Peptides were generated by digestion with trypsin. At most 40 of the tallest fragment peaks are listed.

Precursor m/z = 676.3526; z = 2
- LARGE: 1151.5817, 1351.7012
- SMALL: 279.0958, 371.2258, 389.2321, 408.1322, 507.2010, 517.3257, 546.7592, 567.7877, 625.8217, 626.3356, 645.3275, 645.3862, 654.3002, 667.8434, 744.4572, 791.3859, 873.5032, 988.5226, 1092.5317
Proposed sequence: TVYDEVQKEIK
Match probability: 99%
Alternative assignments: none
Formula: C60H98N14O21
Error: -9.2 ppm
Intensity explained: 94%
Backbone bonds with an ion: 9 of 10
Neutral mass: 1350.691 Da
Fragment annotation:
371.23 y3-H2O+
389.23 y3+
507.20 internal VYDE
517.33 y4+
546.76 b9++
567.79 y9-NH3++
625.82 y10++
645.39 y5+
667.84 p-NH3++
744.46 y6+
873.50 y7+
988.52 y8+
1092.53 b9+
1151.58 y9+
1351.70 p+